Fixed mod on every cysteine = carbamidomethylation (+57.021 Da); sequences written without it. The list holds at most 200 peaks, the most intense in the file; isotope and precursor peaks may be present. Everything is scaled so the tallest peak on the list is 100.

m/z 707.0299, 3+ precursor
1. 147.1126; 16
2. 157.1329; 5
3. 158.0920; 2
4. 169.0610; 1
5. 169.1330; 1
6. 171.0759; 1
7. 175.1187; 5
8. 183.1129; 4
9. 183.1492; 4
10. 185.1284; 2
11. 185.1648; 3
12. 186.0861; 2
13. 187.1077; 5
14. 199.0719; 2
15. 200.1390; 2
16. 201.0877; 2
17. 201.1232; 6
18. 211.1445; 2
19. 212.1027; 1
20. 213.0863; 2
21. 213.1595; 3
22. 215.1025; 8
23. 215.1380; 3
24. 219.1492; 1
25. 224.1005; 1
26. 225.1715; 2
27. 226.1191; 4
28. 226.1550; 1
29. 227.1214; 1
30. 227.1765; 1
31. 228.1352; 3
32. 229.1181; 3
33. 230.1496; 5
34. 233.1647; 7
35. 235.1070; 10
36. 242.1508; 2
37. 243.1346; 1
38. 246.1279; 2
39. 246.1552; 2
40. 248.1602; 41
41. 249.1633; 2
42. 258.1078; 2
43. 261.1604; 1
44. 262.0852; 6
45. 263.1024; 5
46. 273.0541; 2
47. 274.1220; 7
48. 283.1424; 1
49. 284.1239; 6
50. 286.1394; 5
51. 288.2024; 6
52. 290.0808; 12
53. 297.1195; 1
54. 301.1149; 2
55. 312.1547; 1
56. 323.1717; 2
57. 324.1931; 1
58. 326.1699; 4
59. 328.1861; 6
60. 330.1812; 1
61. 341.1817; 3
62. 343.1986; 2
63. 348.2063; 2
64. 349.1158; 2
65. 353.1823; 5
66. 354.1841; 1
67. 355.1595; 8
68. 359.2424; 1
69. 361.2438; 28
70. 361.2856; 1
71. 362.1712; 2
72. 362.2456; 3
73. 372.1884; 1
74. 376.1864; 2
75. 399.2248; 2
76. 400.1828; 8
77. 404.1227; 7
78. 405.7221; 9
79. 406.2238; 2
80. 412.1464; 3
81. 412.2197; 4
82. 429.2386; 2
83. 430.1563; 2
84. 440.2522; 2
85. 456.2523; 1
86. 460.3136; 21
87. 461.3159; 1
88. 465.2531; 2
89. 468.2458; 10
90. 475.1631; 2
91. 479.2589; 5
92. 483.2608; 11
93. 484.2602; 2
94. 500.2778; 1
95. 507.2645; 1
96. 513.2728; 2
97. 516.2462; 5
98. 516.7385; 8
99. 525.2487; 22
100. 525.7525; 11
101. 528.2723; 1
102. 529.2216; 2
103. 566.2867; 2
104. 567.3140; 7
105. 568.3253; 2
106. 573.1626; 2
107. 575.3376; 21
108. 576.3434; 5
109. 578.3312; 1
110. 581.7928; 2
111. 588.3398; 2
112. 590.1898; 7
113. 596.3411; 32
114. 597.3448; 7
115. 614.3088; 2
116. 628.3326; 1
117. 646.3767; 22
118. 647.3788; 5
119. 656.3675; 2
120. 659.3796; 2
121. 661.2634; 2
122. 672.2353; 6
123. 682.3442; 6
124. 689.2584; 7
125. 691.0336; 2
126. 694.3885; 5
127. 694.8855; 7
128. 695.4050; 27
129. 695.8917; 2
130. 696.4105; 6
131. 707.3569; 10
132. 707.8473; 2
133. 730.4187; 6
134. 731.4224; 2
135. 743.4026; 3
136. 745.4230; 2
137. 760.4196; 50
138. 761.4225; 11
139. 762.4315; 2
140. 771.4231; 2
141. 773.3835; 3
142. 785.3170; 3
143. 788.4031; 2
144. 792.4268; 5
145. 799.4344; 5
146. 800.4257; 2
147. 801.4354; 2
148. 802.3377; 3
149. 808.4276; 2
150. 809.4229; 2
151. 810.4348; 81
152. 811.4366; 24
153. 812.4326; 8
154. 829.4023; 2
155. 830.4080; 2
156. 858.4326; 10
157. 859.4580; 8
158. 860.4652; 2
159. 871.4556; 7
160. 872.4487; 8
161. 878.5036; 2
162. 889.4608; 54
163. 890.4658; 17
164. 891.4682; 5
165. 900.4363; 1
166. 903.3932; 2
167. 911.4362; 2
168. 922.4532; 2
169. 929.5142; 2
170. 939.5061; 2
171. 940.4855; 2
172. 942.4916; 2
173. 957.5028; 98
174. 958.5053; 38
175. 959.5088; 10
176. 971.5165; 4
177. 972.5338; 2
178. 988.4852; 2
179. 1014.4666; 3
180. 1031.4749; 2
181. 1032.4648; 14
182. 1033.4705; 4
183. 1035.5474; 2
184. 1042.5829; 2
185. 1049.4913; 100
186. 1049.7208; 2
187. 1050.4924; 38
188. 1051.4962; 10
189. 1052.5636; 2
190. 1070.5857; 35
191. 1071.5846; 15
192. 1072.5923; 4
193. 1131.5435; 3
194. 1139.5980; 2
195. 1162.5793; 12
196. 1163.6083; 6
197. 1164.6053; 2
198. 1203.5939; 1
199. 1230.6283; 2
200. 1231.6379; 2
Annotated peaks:
147.11 → y1
248.16 → y2
361.24 → y3
460.31 → y4
575.34 → y5
646.38 → y6
760.42 → y7
889.46 → y8
1049.49 → y9
525.25 → y9++
1162.58 → y10
581.79 → y10++
226.16 → b2
341.18 → b3
412.22 → b4
483.26 → b5
596.34 → b6
695.41 → b7
348.21 → b7++
810.43 → b8
405.72 → b8++
957.50 → b9
479.26 → b9++
1070.59 → b10
1230.63 → b11
230.15 → y2-H2O
743.40 → y7-NH3
871.46 → y8-H2O
1031.47 → y9-H2O
1032.46 → y9-NH3
516.25 → y9-H2O++
516.74 → y9-NH3++
323.17 → b3-H2O
578.33 → b6-H2O
792.43 → b8-H2O
940.49 → b9-NH3
1052.56 → b10-H2O
929.51 → a9
157.13 → internal AL-CO
158.09 → internal NA-CO
185.13 → internal AL
185.16 → internal LV-CO
186.09 → internal NA
187.11 → internal VD-CO
213.09 → internal PD
213.16 → internal LV
215.10 → internal VD
215.14 → internal IT
233.16 → internal FL-CO
235.11 → internal DF-CO
246.13 → internal LC-CO
258.11 → internal DAA
261.16 → internal FL
262.09 → internal CE-CO
263.10 → internal DF
274.12 → internal LC
284.12 → internal PDA
286.14 → internal ADV
290.08 → internal CE
301.11 → internal NAD
328.19 → internal LVD
355.16 → internal PDAA
362.17 → internal VDF
376.19 → internal DFL
399.22 → internal ALVD
400.18 → internal NADV
404.12 → internal CEN
430.16 → internal ENAD
468.25 → internal PDAAL
475.16 → internal CENA
567.31 → internal PDAALV
249.16 → y2 isotope
362.25 → y3 isotope
406.22 → b8++ isotope
461.32 → y4 isotope
484.26 → b5 isotope
525.75 → y9++ isotope
576.34 → y5 isotope
597.34 → b6 isotope
647.38 → y6 isotope
696.41 → b7 isotope
761.42 → y7 isotope
762.43 → y7 2nd isotope
811.44 → b8 isotope
812.43 → b8 2nd isotope
890.47 → y8 isotope
891.47 → y8 2nd isotope
958.51 → b9 isotope
959.51 → b9 2nd isotope
1033.47 → y9-NH3 isotope
1050.49 → y9 isotope
1051.50 → y9 2nd isotope
1071.58 → b10 isotope
1072.59 → b10 2nd isotope
1231.64 → b11 isotope
Rank 1: KPDAALVDFLCENADVITK
Est. probability: 99%
Mods: only the fixed ones
Chemical formula: C93H151N23O31S
Precursor mass error: +0.5 ppm
Cleavages seen: 17 of 18
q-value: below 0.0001
Order taken from the database: K1-P2

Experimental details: The sample analysed here came from Escherichia coli. Benchmark for protein-based stable isotope probing (Protein-SIP) algorithms. Escherichia coli was grown to near-complete labeling on M9 glucose in which 1% or 10% of the glucose was single-carbon (13C2) or fully labeled (13C1-6) 13C glucose, in triplicate cultures. Labeled cells were then mixed with unlabeled cells at fixed ratios (50% to 99% unlabeled) to test quantification of partial labeling. Experimental condition: strain: K-12; material: cell pellet; medium: M9 minimal medium with glucose. Enzyme used for proteolysis: trypsin. The instrument in this experiment was Q Exactive Plus; ions were fragmented by HCD.